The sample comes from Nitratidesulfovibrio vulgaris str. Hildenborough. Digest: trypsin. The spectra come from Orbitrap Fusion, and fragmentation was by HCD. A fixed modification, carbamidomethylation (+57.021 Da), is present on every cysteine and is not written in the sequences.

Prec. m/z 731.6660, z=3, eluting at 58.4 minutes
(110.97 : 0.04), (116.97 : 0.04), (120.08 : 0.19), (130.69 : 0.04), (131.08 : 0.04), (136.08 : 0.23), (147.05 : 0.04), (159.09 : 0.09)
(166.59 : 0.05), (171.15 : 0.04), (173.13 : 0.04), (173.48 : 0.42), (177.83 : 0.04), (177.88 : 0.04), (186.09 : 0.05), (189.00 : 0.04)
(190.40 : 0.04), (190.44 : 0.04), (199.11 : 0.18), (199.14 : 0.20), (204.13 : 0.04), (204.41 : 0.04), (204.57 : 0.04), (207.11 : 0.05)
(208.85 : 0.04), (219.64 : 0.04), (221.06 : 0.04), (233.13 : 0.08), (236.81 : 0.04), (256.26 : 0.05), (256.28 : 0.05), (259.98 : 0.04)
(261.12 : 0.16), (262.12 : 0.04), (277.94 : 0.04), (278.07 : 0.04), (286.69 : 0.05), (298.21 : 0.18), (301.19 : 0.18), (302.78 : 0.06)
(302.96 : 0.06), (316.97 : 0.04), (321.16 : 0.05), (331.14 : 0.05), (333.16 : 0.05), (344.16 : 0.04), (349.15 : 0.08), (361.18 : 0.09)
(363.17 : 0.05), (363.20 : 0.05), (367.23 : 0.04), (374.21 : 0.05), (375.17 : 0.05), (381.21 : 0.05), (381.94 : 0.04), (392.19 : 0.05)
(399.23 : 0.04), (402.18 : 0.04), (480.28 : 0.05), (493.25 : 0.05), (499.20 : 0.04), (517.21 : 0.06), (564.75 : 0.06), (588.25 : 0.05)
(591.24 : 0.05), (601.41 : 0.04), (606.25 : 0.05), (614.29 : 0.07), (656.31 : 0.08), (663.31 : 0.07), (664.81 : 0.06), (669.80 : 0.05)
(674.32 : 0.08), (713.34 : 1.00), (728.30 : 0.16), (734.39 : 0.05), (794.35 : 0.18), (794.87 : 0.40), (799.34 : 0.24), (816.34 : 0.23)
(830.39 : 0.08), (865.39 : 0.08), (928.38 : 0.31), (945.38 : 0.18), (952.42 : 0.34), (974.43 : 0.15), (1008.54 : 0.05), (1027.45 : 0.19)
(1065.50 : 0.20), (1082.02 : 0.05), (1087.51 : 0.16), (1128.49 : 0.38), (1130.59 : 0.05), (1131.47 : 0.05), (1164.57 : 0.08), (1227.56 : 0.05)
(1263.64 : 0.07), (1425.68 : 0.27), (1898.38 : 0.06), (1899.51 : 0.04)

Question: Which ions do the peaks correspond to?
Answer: y3 361.18, y5 591.24, y6 728.30, y7 799.34, y8 928.38, y9 1027.45, y10 1128.49, y10++ 564.75, y11 1227.56, y11++ 614.29, y12++ 664.81, y13 1425.68, y13++ 713.34, y14++ 794.87, y15++ 830.39, b9 865.39, b11 1065.50, y3-NH3 344.16, y17-NH3++ 952.42, b5-H2O 402.18, b6-NH3 517.21, b7-NH3 588.25, a2 131.08, NA internal 186.09, PT internal 199.11, YP-CO internal 233.13, YP internal 261.12, FN internal 262.12, FNA internal 333.16, PTVT internal 399.23, Imm-F 120.08, Imm-Y 136.08

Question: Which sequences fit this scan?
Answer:
- ASGGFNAYPTVTVEAHDDEGR, probability 0.99
Likely interfering peptide: AYNQEPEACWECYSCVK, 3+, precursor 731.96. Ions: b3 349.15, y4 493.25, b5 606.25, y5 656.31, y6 816.34, y7 945.38, y8 1131.47